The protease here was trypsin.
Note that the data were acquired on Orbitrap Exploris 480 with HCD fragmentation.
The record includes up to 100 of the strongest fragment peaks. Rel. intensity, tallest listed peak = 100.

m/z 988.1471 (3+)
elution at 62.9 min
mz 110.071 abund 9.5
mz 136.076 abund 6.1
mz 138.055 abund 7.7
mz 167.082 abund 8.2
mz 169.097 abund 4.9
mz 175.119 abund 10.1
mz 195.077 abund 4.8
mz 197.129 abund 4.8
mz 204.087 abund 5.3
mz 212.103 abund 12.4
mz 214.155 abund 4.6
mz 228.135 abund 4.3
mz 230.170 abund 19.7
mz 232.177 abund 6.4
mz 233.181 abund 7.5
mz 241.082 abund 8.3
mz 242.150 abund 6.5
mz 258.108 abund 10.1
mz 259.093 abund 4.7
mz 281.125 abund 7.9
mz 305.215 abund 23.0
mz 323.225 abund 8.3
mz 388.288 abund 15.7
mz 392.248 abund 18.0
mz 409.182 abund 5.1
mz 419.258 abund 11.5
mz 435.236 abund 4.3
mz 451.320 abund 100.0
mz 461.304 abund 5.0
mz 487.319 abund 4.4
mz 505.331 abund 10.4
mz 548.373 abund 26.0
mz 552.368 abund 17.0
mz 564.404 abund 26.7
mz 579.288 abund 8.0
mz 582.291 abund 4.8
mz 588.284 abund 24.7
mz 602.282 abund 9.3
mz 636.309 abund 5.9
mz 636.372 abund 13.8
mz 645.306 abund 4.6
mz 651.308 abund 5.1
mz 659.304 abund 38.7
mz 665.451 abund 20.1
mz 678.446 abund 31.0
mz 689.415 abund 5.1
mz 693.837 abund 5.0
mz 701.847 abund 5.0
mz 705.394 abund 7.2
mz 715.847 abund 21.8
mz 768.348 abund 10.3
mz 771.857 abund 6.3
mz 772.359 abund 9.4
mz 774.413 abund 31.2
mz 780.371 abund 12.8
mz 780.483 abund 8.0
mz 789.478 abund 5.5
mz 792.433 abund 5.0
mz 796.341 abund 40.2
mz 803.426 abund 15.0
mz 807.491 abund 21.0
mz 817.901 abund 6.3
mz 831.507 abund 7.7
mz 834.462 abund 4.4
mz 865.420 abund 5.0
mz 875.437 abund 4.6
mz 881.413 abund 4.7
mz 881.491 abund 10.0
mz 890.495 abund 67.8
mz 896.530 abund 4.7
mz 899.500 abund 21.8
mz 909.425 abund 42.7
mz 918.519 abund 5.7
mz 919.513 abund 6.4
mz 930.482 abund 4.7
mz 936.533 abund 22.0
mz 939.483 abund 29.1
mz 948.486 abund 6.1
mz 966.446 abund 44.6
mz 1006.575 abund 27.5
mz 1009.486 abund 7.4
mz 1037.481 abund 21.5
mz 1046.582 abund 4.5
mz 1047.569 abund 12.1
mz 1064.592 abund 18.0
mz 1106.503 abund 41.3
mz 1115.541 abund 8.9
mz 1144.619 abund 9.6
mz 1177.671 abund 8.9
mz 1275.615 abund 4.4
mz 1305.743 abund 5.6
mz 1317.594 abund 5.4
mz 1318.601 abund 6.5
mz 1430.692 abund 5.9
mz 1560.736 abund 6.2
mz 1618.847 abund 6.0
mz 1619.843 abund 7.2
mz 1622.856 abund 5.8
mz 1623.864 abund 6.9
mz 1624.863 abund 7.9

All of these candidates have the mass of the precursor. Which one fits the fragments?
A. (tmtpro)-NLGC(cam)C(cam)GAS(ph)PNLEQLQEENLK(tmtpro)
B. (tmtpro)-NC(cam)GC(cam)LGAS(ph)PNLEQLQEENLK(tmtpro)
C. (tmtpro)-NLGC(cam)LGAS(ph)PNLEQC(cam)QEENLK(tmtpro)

Candidate B. For the b and y ions, the match counts are 12 for A, 15 for B and 8 for C.

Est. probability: 99%
Interpreted peaks: 451.320 (y1 +K(tmtpro)); 564.404 (y2 +L); 678.446 (y3 +N); 807.491 (y4 +E); 936.533 (y5 +E); 1064.592 (y6 +Q); 1177.671 (y7 +L); 1305.743 (y8 +Q); 419.258 (b1 +(tmtpro)-N); 579.288 (b2 +C(cam)); 636.309 (b3 +G); 796.341 (b4 +C(cam)); 909.425 (b5 +L); 966.446 (b6 +G); 1037.481 (b7 +A); 789.478 (y4-H2O); 918.519 (y5-H2O); 919.513 (y5-NH3); 1046.582 (y6-H2O); 1047.569 (y6-NH3); 1106.503 (b8-H3PO4); 1317.594 (b10-H3PO4); 1430.692 (b11-H3PO4); 768.348 (a4); 1009.486 (a7); 242.150 (internal LGA); 582.291 (internal PNLEQ); 305.215 (tag ion); 1318.601 (b10-H3PO4 iso1)